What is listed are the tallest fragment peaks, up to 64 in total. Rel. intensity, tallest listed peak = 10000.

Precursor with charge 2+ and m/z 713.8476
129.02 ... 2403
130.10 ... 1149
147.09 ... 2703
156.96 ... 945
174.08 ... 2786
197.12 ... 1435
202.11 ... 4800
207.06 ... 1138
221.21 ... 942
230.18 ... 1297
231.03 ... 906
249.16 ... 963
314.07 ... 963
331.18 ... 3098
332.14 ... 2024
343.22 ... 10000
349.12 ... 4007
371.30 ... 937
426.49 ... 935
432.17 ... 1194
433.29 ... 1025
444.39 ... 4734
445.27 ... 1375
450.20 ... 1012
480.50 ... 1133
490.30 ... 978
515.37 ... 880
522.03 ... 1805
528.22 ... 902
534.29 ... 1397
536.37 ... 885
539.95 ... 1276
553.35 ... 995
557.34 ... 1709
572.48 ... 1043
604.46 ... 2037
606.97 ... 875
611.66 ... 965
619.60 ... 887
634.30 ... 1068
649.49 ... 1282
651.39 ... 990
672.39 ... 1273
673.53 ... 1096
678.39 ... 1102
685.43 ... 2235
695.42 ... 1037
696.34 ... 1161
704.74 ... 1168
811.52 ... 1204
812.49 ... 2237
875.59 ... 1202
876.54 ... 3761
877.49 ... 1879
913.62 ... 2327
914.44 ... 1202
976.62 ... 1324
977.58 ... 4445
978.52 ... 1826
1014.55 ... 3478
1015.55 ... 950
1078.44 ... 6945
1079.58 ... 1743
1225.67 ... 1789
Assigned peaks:
| m/z | ion |
|---|---|
| 147.09 | y1 |
| 343.22 | y3 |
| 444.39 | y4 |
| 557.34 | y5 |
| 672.39 | y6 |
| 876.54 | y8 |
| 977.58 | y9 |
| 1078.44 | y10 |
| 539.95 | y10^2+ |
| 1225.67 | y11 |
| 202.11 | b2 |
| 349.12 | b3 |
| 450.20 | b4 |
| 129.02 | y1-H2O |
| 331.18 | b3-H2O |
| 432.17 | b4-H2O |
| 534.29 | b5-NH3 |
| 174.08 | a2 |
| 704.74 | precursor-H2O^2+ |
| 445.27 | y4 13C |
| 877.49 | y8 13C |
| 978.52 | y9 13C |
| 1079.58 | y10 13C |
Sequence: NSFTTGM(ox)N(deam)ITPVK [very strong]
Chemical formula: C61H99N15O22S
Calculated monoisotopic mass: 1425.6810 Da
Share of listed intensity explained: 56%
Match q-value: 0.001
Order not fixed by the main ion series: N1-S2, G6-M7, P11-V12

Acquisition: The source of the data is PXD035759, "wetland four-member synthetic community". Conditions of this sample: organism: Ruminiclostridium cellulolyticum + Desulfovibrio vulgaris + Methanospirillum hungatei + Methanosaeta concilii; strain: H10 + Hildenborough + JF-1 + GP6; material: cells (quad-culture cell pellet); medium: modified VM medium with 10 g/L cellulose. Digestion enzyme: trypsin. Instrument: LTQ Orbitrap Elite; fragmentation: HCD. Fragments were measured at unit resolution, so match them within 0.5 m/z.